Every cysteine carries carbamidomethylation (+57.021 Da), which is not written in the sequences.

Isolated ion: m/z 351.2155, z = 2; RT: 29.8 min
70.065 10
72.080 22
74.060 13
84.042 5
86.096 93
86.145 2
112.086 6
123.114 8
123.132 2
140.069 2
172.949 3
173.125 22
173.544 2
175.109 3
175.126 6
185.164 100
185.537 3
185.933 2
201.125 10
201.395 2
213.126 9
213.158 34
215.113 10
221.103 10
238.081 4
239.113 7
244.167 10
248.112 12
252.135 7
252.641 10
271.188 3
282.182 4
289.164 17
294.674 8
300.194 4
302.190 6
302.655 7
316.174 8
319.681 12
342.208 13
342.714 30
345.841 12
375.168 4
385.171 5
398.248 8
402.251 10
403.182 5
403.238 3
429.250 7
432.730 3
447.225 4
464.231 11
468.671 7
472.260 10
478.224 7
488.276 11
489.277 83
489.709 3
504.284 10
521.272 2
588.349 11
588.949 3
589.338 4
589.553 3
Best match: LVSLGGR
Reliability: fairly confident
Formula: C30H56N10O9
Theoretical neutral mass: 700.4232 Da
Cleavages seen: 4 of 6
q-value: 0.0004
Neutral mass: 700.416 Da
Interpreted peaks:
289.164  y_3
402.251  y_4
489.277  y_5
588.349  y_6
294.674  y_6²⁺
213.158  b_2
300.194  b_3
215.113  y_2-NH3
472.260  y_5-NH3
282.182  b_3-H2O
185.164  a_2
342.208  precursor-H2O²⁺
201.125  SL internal
72.080  V immonium
86.096  L/I immonium
112.086  R-NH3 immonium

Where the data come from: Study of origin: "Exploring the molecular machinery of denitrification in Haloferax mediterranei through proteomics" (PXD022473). The material is from Haloferax mediterranei ATCC 33500. Sample details: strain: R-4 (ATCC 33500); material: membrane fraction (detergent micelles); genotype: wild type; treatment: anaerobic with 50 mM nitrate (denitrifying); time: 6 days anaerobic incubation; medium: 20% salt water with 0.5% yeast extract; extract: Triton X-100 solubilised membrane proteins; method: reversed-phase peptide LC, positive ESI QTOF, Auto MS/MS. The digest was prepared with trypsin. Fragmentation mode: CID.